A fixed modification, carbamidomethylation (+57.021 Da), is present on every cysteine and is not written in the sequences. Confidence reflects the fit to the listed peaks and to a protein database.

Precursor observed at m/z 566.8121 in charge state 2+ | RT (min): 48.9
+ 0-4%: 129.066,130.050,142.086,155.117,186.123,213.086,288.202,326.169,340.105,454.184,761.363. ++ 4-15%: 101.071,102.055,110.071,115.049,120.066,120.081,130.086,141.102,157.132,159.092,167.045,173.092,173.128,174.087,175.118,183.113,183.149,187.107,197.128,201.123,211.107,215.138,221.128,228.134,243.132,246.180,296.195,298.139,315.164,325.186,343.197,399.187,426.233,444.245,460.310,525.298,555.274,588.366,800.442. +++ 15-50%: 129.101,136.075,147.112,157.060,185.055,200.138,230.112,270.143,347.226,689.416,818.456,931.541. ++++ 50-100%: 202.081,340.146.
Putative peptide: SNLETQLTVK [weak]; or SNLETQITVK [weak]
Leucine and isoleucine cannot be told apart here.
Observed mass: 1131.610 Da
Peak labels, taking the likeliest candidate:
101.071,imm Q
102.055,imm E
129.101,y1-H2O
130.086,y1-NH3
147.112,y1
173.128,int(TV-CO)
174.087,a2
183.113,int(TV-H2O)
185.055,b2-NH3
197.128,int(LT-H2O)
200.138,int(NL-CO)
201.123,int(TV)
202.081,b2
215.138,int(LT)
228.134,int(NL)
230.112,int(TQ)
243.132,int(LE)
246.180,y2
298.139,b3-NH3
315.164,b3
325.186,int(TQL-H2O)
343.197,int(TQL)
347.226,y3
444.245,int(TQLT)
460.310,y4
588.366,y5
689.416,y6
800.442,y7-H2O
818.456,y7
931.541,y8

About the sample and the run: The proteins underwent trypsin digestion. Fragmentation was carried out by HCD, with Q Exactive as the instrument.